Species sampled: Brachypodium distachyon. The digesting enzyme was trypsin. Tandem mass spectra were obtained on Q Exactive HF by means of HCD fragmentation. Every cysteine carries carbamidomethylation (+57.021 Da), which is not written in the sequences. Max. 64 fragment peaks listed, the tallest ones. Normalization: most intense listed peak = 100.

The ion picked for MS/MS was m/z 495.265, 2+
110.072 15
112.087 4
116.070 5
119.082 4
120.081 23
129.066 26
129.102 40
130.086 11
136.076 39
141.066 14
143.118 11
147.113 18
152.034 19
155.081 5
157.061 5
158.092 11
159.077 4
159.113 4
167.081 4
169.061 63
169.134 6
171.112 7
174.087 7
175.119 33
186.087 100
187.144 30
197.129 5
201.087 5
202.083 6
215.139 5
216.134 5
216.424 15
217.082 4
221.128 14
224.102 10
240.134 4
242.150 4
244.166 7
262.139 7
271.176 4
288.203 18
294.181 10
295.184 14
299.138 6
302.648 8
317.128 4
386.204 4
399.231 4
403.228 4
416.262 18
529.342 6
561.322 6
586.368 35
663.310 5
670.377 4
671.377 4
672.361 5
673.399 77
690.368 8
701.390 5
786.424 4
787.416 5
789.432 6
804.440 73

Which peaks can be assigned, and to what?
175.119 y1
288.203 y2
416.262 y3
529.342 y4
586.368 y5
673.399 y6
804.440 y7
186.087 b2
317.128 b3
271.176 y2-NH3
399.231 y3-NH3
786.424 y7-H2O
787.416 y7-NH3
169.061 b2-NH3
158.092 a2
143.118 internal-GI-CO
171.112 internal-GI
242.150 internal-IQ
386.204 internal-SGIQ
112.087 imm. R-NH3

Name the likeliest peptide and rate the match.
GQMSGIQLR (prob. 99%)

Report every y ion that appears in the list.
y1, y2, y3, y4, y5, y6 and y7.